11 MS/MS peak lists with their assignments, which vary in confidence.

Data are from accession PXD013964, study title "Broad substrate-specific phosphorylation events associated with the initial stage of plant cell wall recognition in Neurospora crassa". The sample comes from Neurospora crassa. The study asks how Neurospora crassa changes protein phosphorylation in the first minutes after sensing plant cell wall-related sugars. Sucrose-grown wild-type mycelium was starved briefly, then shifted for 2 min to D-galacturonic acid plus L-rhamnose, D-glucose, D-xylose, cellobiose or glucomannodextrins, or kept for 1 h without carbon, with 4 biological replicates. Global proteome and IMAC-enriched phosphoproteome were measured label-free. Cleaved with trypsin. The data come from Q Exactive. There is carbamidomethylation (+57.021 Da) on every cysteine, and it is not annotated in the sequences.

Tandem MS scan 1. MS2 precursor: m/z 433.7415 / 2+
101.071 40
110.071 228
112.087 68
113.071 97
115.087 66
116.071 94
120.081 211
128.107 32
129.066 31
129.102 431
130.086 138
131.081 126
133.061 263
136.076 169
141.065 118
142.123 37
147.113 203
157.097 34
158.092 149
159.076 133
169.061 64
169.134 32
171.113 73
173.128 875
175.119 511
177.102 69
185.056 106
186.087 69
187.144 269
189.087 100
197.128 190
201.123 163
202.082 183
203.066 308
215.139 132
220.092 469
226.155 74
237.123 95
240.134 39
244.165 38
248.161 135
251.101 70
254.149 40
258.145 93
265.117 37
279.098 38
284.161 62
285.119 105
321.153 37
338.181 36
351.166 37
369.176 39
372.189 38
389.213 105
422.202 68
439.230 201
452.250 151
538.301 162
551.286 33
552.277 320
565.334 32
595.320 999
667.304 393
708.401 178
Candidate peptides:
- GTIGVTYR: high, 99%
Assigned peaks:
101.071 40 ?
110.071 228 ?
112.087 68 immonium R-NH3
113.071 97 ?
115.087 66 ?
116.071 94 ?
120.081 211 ?
128.107 32 ?
129.066 31 ?
129.102 431 ?
130.086 138 ?
131.081 126 a2
133.061 263 ?
136.076 169 immonium Y
141.065 118 b2-H2O
142.123 37 ?
147.113 203 ?
157.097 34 ?
158.092 149 y1-NH3
159.076 133 b2
169.061 64 ?
169.134 32 ?
171.113 73 ?
173.128 875 ?
175.119 511 y1
177.102 69 ?
185.056 106 ?
186.087 69 ?
187.144 269 ?
189.087 100 ?
197.128 190 ?
201.123 163 ?
202.082 183 ?
203.066 308 ?
215.139 132 ?
220.092 469 ?
226.155 74 ?
237.123 95 ?
240.134 39 GVT-H2O internal
244.165 38 a3
248.161 135 ?
251.101 70 ?
254.149 40 b3-H2O
258.145 93 GVT internal
265.117 37 ?
279.098 38 ?
284.161 62 ?
285.119 105 ?
321.153 37 y2-NH3
338.181 36 y2
351.166 37 ?
369.176 39 ?
372.189 38 ?
389.213 105 ?
422.202 68 y3-NH3
439.230 201 y3
452.250 151 ?
538.301 162 y4
551.286 33 ?
552.277 320 ?
565.334 32 ?
595.320 999 y5
667.304 393 ?
708.401 178 y6

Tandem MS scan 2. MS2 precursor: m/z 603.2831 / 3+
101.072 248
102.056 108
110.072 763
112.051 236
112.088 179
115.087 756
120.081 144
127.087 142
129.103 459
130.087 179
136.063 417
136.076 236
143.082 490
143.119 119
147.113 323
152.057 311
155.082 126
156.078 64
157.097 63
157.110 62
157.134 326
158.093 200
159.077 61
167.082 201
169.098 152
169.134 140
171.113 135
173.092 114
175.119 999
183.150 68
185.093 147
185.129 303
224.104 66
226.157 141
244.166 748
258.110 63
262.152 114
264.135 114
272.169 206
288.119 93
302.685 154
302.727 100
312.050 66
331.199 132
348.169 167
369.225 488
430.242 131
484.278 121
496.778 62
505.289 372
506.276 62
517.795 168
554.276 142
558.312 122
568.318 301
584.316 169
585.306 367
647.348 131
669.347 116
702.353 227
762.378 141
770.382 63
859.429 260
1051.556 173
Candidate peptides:
- SRSPS[Phospho]PLTAEGGSAAPSR: very low, 25%
- SRS[Phospho]PSPLTAEGGSAAPSR: very low, 20%
- S[Phospho]RSPSPLTAEGGSAAPSR: very low, 5%
- SRSPSPLT[Phospho]AEGGSAAPSR: very low, 5%
Positional isomers that this scan does not fully resolve.
Assigned peaks (first sequence):
101.072 248 ?
102.056 108 immonium E
110.072 763 ?
112.051 236 ?
112.088 179 immonium R-NH3
115.087 756 ?
120.081 144 ?
127.087 142 ?
129.103 459 ?
130.087 179 ?
136.063 417 ?
136.076 236 ?
143.082 490 ?
143.119 119 ?
147.113 323 ?
152.057 311 ?
155.082 126 ?
156.078 64 ?
157.097 63 ?
157.110 62 y1-H2O
157.134 326 ?
158.093 200 y1-NH3
159.077 61 ?
167.082 201 ?
169.098 152 ?
169.134 140 ?
171.113 135 ?
173.092 114 ?
175.119 999 y1
183.150 68 ?
185.093 147 ?
185.129 303 ?
224.104 66 ?
226.157 141 ?
244.166 748 ?
258.110 63 ?
262.152 114 y2
264.135 114 ?
272.169 206 ?
288.119 93 ?
302.685 154 ?
302.727 100 ?
312.050 66 ?
331.199 132 ?
348.169 167 ?
369.225 488 ?
430.242 131 y4
484.278 121 ?
496.778 62 ?
505.289 372 ?
506.276 62 ?
517.795 168 ?
554.276 142 ?
558.312 122 ?
568.318 301 ?
584.316 169 ?
585.306 367 ?
647.348 131 ?
669.347 116 ?
702.353 227 y8
762.378 141 ?
770.382 63 ?
859.429 260 ?
1051.556 173 ?

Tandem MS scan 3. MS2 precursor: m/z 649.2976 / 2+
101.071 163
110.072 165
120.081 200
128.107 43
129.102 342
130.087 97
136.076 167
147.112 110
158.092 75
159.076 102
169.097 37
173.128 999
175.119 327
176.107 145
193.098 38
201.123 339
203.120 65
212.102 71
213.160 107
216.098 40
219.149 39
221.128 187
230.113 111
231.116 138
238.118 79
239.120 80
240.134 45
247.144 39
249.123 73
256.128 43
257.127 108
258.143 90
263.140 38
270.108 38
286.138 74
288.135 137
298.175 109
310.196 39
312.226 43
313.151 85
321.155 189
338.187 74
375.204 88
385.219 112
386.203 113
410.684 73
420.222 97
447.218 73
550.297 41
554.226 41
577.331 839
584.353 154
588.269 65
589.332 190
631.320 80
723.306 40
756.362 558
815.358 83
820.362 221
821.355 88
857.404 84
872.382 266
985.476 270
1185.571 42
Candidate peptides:
- FTGATPAGGDTM[Oxidation]R: fairly high, 90%
Assigned peaks:
101.071 163 ?
110.072 165 ?
120.081 200 immonium F
128.107 43 ?
129.102 342 ?
130.087 97 ?
136.076 167 ?
147.112 110 ?
158.092 75 y1-NH3
159.076 102 ?
169.097 37 ?
173.128 999 ?
175.119 327 y1
176.107 145 ?
193.098 38 ?
201.123 339 ?
203.120 65 ?
212.102 71 ?
213.160 107 ?
216.098 40 ?
219.149 39 ?
221.128 187 a2
230.113 111 ?
231.116 138 b2-H2O
238.118 79 ?
239.120 80 ?
240.134 45 ?
247.144 39 ?
249.123 73 b2
256.128 43 ?
257.127 108 ?
258.143 90 ?
263.140 38 ?
270.108 38 ?
286.138 74 ?
288.135 137 b3-H2O
298.175 109 ?
310.196 39 ?
312.226 43 ?
313.151 85 ?
321.155 189 ?
338.187 74 ?
375.204 88 ?
385.219 112 ?
386.203 113 ?
410.684 73 y8++
420.222 97 ?
447.218 73 ?
550.297 41 ?
554.226 41 ?
577.331 839 ?
584.353 154 ?
588.269 65 y6-CH4SO
589.332 190 ?
631.320 80 ?
723.306 40 y7
756.362 558 y8-CH4SO
815.358 83 ?
820.362 221 y8
821.355 88 ?
857.404 84 y9-CH4SO
872.382 266 ?
985.476 270 ?
1185.571 42 ?

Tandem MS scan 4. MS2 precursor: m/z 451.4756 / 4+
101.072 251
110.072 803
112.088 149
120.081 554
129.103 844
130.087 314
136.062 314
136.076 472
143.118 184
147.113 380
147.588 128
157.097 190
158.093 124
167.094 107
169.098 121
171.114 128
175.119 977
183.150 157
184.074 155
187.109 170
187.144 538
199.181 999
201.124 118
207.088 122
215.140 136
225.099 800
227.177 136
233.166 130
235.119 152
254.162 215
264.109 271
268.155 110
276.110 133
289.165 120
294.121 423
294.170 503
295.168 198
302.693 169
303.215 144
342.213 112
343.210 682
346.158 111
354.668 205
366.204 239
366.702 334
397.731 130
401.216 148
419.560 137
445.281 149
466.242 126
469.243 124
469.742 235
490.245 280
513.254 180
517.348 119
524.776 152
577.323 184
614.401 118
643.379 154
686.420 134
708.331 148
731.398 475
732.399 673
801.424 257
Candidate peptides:
- SPLTHGSDVQS[Phospho]PTIKR: medium, 80%
- S[Phospho]PLTHGSDVQSPTIKR: very low, 5%
Positional isomers that this scan does not fully resolve.
Assigned peaks (first sequence):
101.072 251 immonium Q
110.072 803 immonium H
112.088 149 immonium R-NH3
120.081 554 ?
129.103 844 ?
130.087 314 ?
136.062 314 ?
136.076 472 ?
143.118 184 ?
147.113 380 ?
147.588 128 ?
157.097 190 a2
158.093 124 y1-NH3
167.094 107 ?
169.098 121 ?
171.114 128 ?
175.119 977 y1
183.150 157 ?
184.074 155 ?
187.109 170 ?
187.144 538 ?
199.181 999 ?
201.124 118 ?
207.088 122 ?
215.140 136 ?
225.099 800 ?
227.177 136 ?
233.166 130 ?
235.119 152 ?
254.162 215 ?
264.109 271 ?
268.155 110 ?
276.110 133 ?
289.165 120 ?
294.121 423 ?
294.170 503 ?
295.168 198 ?
302.693 169 ?
303.215 144 y2
342.213 112 y6-H3PO4++
343.210 682 ?
346.158 111 ?
354.668 205 ?
366.204 239 ?
366.702 334 ?
397.731 130 ?
401.216 148 ?
419.560 137 ?
445.281 149 ?
466.242 126 ?
469.243 124 ?
469.742 235 ?
490.245 280 ?
513.254 180 ?
517.348 119 y4
524.776 152 ?
577.323 184 ?
614.401 118 y5
643.379 154 ?
686.420 134 ?
708.331 148 ?
731.398 475 ?
732.399 673 ?
801.424 257 ?

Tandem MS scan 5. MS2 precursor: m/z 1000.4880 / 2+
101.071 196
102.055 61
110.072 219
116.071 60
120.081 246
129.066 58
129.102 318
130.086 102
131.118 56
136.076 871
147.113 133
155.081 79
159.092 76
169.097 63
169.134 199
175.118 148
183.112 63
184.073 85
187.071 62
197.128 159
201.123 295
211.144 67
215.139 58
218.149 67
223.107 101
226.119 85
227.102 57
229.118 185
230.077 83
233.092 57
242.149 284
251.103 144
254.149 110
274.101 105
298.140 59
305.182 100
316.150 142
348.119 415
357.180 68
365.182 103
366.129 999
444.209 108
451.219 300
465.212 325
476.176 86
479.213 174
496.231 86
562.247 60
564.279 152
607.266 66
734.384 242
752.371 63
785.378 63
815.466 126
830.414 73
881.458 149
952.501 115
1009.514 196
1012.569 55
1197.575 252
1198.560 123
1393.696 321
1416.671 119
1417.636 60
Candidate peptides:
- YSDLQPVGMGAFGLVCSAK: high, 99%
Assigned peaks:
101.071 196 immonium Q
102.055 61 ?
110.072 219 ?
116.071 60 ?
120.081 246 immonium F
129.066 58 GA internal
129.102 318 y1-H2O
130.086 102 y1-NH3
131.118 56 ?
136.076 871 immonium Y
147.113 133 y1
155.081 79 ?
159.092 76 ?
169.097 63 ?
169.134 199 PV-CO internal
175.118 148 ?
183.112 63 ?
184.073 85 ?
187.071 62 ?
197.128 159 PV internal
201.123 295 y2-NH3
211.144 67 ?
215.139 58 ?
218.149 67 y2
223.107 101 a2
226.119 85 QP internal
227.102 57 ?
229.118 185 DL internal
230.077 83 ?
233.092 57 b2-H2O
242.149 284 LQ internal
251.103 144 b2
254.149 110 PVG internal
274.101 105 ?
298.140 59 SDL-H2O internal
305.182 100 y3
316.150 142 SDL internal
348.119 415 b3-H2O
357.180 68 ?
365.182 103 ?
366.129 999 b3
444.209 108 SDLQ internal
451.219 300 a4
465.212 325 y4
476.176 86 ?
479.213 174 b4
496.231 86 ?
562.247 60 ?
564.279 152 y5
607.266 66 b5
734.384 242 y7
752.371 63 y15-H2O++
785.378 63 b7-H2O
815.466 126 ?
830.414 73 ?
881.458 149 y8
952.501 115 y9
1009.514 196 y10
1012.569 55 ?
1197.575 252 y12
1198.560 123 ?
1393.696 321 y14
1416.671 119 ?
1417.636 60 ?

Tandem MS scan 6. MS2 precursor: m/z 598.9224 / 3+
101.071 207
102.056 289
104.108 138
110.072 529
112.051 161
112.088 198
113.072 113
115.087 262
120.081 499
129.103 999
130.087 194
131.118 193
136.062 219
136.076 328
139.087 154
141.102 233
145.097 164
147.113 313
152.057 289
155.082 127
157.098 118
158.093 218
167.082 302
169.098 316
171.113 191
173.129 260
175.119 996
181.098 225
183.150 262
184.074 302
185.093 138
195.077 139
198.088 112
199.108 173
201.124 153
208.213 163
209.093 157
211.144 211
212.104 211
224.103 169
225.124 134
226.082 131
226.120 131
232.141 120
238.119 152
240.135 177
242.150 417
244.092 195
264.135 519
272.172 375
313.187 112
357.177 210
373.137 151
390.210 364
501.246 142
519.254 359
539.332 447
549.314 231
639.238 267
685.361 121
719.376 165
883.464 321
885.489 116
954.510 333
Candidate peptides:
- [Gln->pyro-Glu]-QGSGS[Phospho]QEPLESIEGTGR: low, 55%
- [Gln->pyro-Glu]-QGS[Phospho]GSQEPLESIEGTGR: very low, 25%
- [Gln->pyro-Glu]-QGSGSQEPLES[Phospho]IEGTGR: very low, 10%
Positional isomers that this scan does not fully resolve.
Assigned peaks (first sequence):
101.071 207 immonium Q
102.056 289 immonium E
104.108 138 ?
110.072 529 ?
112.051 161 ?
112.088 198 immonium R-NH3
113.072 113 ?
115.087 262 ?
120.081 499 ?
129.103 999 ?
130.087 194 ?
131.118 193 ?
136.062 219 ?
136.076 328 ?
139.087 154 ?
141.102 233 ?
145.097 164 ?
147.113 313 ?
152.057 289 ?
155.082 127 ?
157.098 118 ?
158.093 218 y1-NH3
167.082 302 ?
169.098 316 ?
171.113 191 ?
173.129 260 ?
175.119 996 y1
181.098 225 ?
183.150 262 ?
184.074 302 ?
185.093 138 ?
195.077 139 ?
198.088 112 ?
199.108 173 ?
201.124 153 ?
208.213 163 ?
209.093 157 ?
211.144 211 ?
212.104 211 ?
224.103 169 ?
225.124 134 ?
226.082 131 ?
226.120 131 ?
232.141 120 y2
238.119 152 ?
240.135 177 ?
242.150 417 ?
244.092 195 ?
264.135 519 ?
272.172 375 ?
313.187 112 ?
357.177 210 ?
373.137 151 ?
390.210 364 y4
501.246 142 y5-H2O
519.254 359 y5
539.332 447 ?
549.314 231 ?
639.238 267 b7-H3PO4
685.361 121 ?
719.376 165 y7
883.464 321 ?
885.489 116 ?
954.510 333 ?

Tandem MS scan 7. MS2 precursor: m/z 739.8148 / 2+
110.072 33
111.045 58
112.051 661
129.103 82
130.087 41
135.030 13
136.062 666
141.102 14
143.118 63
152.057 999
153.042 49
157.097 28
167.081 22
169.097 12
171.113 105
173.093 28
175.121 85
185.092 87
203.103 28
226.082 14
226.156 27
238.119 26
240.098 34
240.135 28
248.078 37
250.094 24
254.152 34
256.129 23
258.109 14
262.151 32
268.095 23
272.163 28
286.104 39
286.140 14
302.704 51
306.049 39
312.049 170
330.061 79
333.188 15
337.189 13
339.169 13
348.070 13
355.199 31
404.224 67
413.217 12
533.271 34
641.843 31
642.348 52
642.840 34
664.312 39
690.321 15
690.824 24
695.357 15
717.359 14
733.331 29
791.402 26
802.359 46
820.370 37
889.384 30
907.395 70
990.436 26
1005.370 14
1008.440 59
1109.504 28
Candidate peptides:
- VATTTSSS[Phospho]MEAASR: low, 55%
- VATTTSS[Phospho]SMEAASR: very low, 25%
- VATTTS[Phospho]SSMEAASR: very low, 20%
Positional isomers that this scan does not fully resolve.
Assigned peaks (first sequence):
110.072 33 ?
111.045 58 ?
112.051 661 ?
129.103 82 ?
130.087 41 ?
135.030 13 ?
136.062 666 ?
141.102 14 ?
143.118 63 a2
152.057 999 ?
153.042 49 ?
157.097 28 ?
167.081 22 ?
169.097 12 ?
171.113 105 b2
173.093 28 ?
175.121 85 y1
185.092 87 ?
203.103 28 ?
226.082 14 ?
226.156 27 ?
238.119 26 ?
240.098 34 ?
240.135 28 ?
248.078 37 ?
250.094 24 ?
254.152 34 b3-H2O
256.129 23 ?
258.109 14 ?
262.151 32 y2
268.095 23 ?
272.163 28 b3
286.104 39 ?
286.140 14 ?
302.704 51 ?
306.049 39 ?
312.049 170 ?
330.061 79 ?
333.188 15 y3
337.189 13 ?
339.169 13 ?
348.070 13 ?
355.199 31 b4-H2O
404.224 67 y4
413.217 12 ?
533.271 34 y5
641.843 31 ?
642.348 52 ?
642.840 34 ?
664.312 39 y6
690.321 15 ?
690.824 24 p-H3PO4++
695.357 15 ?
717.359 14 ?
733.331 29 y7-H3PO4
791.402 26 ?
802.359 46 ?
820.370 37 y8-H3PO4
889.384 30 ?
907.395 70 y9-H3PO4
990.436 26 ?
1005.370 14 y9
1008.440 59 y10-H3PO4
1109.504 28 y11-H3PO4

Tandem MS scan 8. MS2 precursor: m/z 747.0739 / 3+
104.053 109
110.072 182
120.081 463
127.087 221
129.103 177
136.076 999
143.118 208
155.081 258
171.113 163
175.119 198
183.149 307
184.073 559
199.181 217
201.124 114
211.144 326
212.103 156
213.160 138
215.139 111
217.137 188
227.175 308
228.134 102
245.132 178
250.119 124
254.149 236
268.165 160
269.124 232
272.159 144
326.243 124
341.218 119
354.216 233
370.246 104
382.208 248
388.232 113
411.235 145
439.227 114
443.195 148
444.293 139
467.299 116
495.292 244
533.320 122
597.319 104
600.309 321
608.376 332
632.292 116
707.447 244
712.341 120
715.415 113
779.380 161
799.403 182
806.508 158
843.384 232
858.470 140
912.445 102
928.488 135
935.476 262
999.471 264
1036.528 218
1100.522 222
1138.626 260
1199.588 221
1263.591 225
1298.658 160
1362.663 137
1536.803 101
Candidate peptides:
- LGPGGGILLVVYTGVMDM[Oxidation]FRK: high, 99%
Assigned peaks:
104.053 109 immonium M
110.072 182 ?
120.081 463 immonium F
127.087 221 ?
129.103 177 y1-H2O
136.076 999 immonium Y
143.118 208 a2
155.081 258 ?
171.113 163 b2
175.119 198 ?
183.149 307 ?
184.073 559 ?
199.181 217 ?
201.124 114 ?
211.144 326 ?
212.103 156 GPG internal
213.160 138 ?
215.139 111 ?
217.137 188 ?
227.175 308 ?
228.134 102 GGI internal
245.132 178 ?
250.119 124 ?
254.149 236 ?
268.165 160 b3
269.124 232 GPGG internal
272.159 144 ?
326.243 124 LLV internal
341.218 119 GGIL internal
354.216 233 a5
370.246 104 ?
382.208 248 b5
388.232 113 ?
411.235 145 a6
439.227 114 b6
443.195 148 ?
444.293 139 ?
467.299 116 ?
495.292 244 PGGGIL internal
533.320 122 y4-CH4SO
597.319 104 y4
600.309 321 ?
608.376 332 ?
632.292 116 y10++
707.447 244 ?
712.341 120 y5
715.415 113 ?
779.380 161 y13-NH3++
799.403 182 ?
806.508 158 ?
843.384 232 y6
858.470 140 ?
912.445 102 ?
928.488 135 ?
935.476 262 y8-CH4SO
999.471 264 y8
1036.528 218 y9-CH4SO
1100.522 222 y9
1138.626 260 ?
1199.588 221 y10-CH4SO
1263.591 225 y10
1298.658 160 y11-CH4SO
1362.663 137 y11
1536.803 101 ?

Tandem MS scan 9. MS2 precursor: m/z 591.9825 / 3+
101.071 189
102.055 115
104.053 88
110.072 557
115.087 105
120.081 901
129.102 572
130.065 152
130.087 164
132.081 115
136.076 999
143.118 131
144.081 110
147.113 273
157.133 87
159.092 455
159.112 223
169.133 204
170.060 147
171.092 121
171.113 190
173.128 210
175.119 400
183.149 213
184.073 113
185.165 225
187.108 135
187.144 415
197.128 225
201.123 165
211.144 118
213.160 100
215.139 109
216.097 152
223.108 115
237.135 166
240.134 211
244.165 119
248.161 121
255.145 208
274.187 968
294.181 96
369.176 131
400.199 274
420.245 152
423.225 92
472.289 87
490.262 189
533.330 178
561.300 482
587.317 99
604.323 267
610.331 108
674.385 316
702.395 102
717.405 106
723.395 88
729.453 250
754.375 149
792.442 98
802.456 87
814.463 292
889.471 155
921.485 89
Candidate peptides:
- IGAGEVGTSISQLATDVR: fairly high, 90%
Assigned peaks:
101.071 189 immonium Q
102.055 115 immonium E
104.053 88 ?
110.072 557 ?
115.087 105 ?
120.081 901 ?
129.102 572 ?
130.065 152 ?
130.087 164 ?
132.081 115 ?
136.076 999 ?
143.118 131 a2
144.081 110 ?
147.113 273 ?
157.133 87 ?
159.092 455 ?
159.112 223 ?
169.133 204 ?
170.060 147 ?
171.092 121 ?
171.113 190 b2
173.128 210 ?
175.119 400 y1
183.149 213 ?
184.073 113 ?
185.165 225 ?
187.108 135 ?
187.144 415 ?
197.128 225 ?
201.123 165 ?
211.144 118 ?
213.160 100 ?
215.139 109 ?
216.097 152 ?
223.108 115 ?
237.135 166 ?
240.134 211 ?
244.165 119 ?
248.161 121 ?
255.145 208 ?
274.187 968 y2
294.181 96 ?
369.176 131 ?
400.199 274 ?
420.245 152 ?
423.225 92 ?
472.289 87 ?
490.262 189 y4
533.330 178 ?
561.300 482 y5
587.317 99 ?
604.323 267 ?
610.331 108 ?
674.385 316 y6
702.395 102 ?
717.405 106 ?
723.395 88 ?
729.453 250 ?
754.375 149 b9-H2O
792.442 98 ?
802.456 87 ?
814.463 292 ?
889.471 155 y8
921.485 89 ?

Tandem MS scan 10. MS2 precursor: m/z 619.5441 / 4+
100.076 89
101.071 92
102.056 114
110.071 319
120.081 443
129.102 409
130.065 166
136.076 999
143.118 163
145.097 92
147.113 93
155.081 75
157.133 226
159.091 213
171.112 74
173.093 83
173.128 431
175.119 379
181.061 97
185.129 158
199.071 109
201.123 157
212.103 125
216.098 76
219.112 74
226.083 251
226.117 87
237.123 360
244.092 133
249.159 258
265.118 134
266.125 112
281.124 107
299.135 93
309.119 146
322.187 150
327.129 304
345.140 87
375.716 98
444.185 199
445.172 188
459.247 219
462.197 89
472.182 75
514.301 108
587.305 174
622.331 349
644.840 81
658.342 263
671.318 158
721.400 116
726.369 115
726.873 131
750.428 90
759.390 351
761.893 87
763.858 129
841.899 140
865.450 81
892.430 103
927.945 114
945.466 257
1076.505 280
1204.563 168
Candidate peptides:
- ENTYIATGVGQHQMWTAQHFR: high, 99%
Assigned peaks:
100.076 89 ?
101.071 92 immonium Q
102.056 114 a1
110.071 319 immonium H
120.081 443 immonium F
129.102 409 ?
130.065 166 ?
136.076 999 immonium Y
143.118 163 ?
145.097 92 AT-CO internal
147.113 93 ?
155.081 75 AT-H2O internal
157.133 226 IA-CO internal
159.091 213 immonium W
171.112 74 ?
173.093 83 AT internal
173.128 431 ?
175.119 379 y1
181.061 97 ?
185.129 158 IA internal
199.071 109 ?
201.123 157 ?
212.103 125 ?
216.098 76 a2
219.112 74 ?
226.083 251 b2-H2O
226.117 87 ?
237.123 360 TY-CO internal
244.092 133 b2
249.159 258 ?
265.118 134 TY internal
266.125 112 QH internal
281.124 107 ?
299.135 93 ?
309.119 146 ?
322.187 150 y2
327.129 304 b3-H2O
345.140 87 b3
375.716 98 ?
444.185 199 ?
445.172 188 ?
459.247 219 y3
462.197 89 ?
472.182 75 ?
514.301 108 ?
587.305 174 y4
622.331 349 ?
644.840 81 ?
658.342 263 y5
671.318 158 y10++
721.400 116 ?
726.369 115 ?
726.873 131 ?
750.428 90 ?
759.390 351 y6
761.893 87 ?
763.858 129 y12++
841.899 140 y14++
865.450 81 ?
892.430 103 y15++
927.945 114 y16++
945.466 257 y7
1076.505 280 y8
1204.563 168 y9

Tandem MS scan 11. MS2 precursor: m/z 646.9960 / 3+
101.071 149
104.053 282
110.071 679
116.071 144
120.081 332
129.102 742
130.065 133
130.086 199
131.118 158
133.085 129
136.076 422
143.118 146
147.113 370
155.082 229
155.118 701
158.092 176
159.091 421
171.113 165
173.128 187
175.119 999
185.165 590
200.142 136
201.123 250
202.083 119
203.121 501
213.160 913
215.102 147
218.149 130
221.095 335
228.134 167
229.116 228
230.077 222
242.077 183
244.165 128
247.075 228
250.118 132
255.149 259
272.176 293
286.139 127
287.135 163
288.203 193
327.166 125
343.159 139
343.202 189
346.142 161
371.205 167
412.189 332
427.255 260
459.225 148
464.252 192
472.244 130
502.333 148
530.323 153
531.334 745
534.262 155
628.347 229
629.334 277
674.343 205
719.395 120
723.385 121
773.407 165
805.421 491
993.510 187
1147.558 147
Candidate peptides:
- VMPGPFTHADIVTTTSHK: fairly high, 90%
Assigned peaks:
101.071 149 ?
104.053 282 immonium M
110.071 679 immonium H
116.071 144 ?
120.081 332 immonium F
129.102 742 y1-H2O
130.065 133 ?
130.086 199 y1-NH3
131.118 158 ?
133.085 129 ?
136.076 422 ?
143.118 146 ?
147.113 370 y1
155.082 229 ?
155.118 701 ?
158.092 176 ?
159.091 421 ?
171.113 165 ?
173.128 187 ?
175.119 999 ?
185.165 590 ?
200.142 136 ?
201.123 250 ?
202.083 119 ?
203.121 501 a2
213.160 913 ?
215.102 147 ?
218.149 130 ?
221.095 335 ?
228.134 167 ?
229.116 228 ?
230.077 222 ?
242.077 183 ?
244.165 128 ?
247.075 228 ?
250.118 132 ?
255.149 259 ?
272.176 293 ?
286.139 127 ?
287.135 163 ?
288.203 193 ?
327.166 125 ?
343.159 139 ?
343.202 189 ?
346.142 161 ?
371.205 167 y3
412.189 332 ?
427.255 260 ?
459.225 148 ?
464.252 192 ?
472.244 130 y4
502.333 148 ?
530.323 153 ?
531.334 745 ?
534.262 155 ?
628.347 229 ?
629.334 277 ?
674.343 205 y6
719.395 120 ?
723.385 121 ?
773.407 165 y7
805.421 491 ?
993.510 187 ?
1147.558 147 ?